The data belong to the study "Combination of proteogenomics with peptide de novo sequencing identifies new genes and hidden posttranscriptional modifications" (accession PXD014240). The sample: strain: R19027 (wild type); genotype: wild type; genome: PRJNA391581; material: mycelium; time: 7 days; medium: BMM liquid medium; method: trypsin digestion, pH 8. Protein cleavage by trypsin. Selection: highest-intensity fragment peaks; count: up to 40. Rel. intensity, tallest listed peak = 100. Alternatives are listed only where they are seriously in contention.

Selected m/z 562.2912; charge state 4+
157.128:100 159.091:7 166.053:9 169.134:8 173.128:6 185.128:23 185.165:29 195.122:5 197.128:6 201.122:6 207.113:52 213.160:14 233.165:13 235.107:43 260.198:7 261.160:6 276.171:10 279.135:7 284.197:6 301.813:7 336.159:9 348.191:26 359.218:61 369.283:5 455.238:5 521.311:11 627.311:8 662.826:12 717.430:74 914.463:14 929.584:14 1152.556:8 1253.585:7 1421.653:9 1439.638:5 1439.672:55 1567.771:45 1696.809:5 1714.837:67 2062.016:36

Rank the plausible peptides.
* AISFLFKDATGGEDRQYSLK: 99%

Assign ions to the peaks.
185.13 -> b2, 260.20 -> y2, 348.19 -> internal-ISF, 455.24 -> y7^2+, 627.31 -> y11^2+, 662.83 -> y12^2+, 914.46 -> y16^2+, 1152.56 -> y10, 1421.65 -> y13-H2O, 1439.67 -> y13, 1567.77 -> y14, 1696.81 -> y15-H2O, 1714.84 -> y15, 2062.02 -> y18

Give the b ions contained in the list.
b2.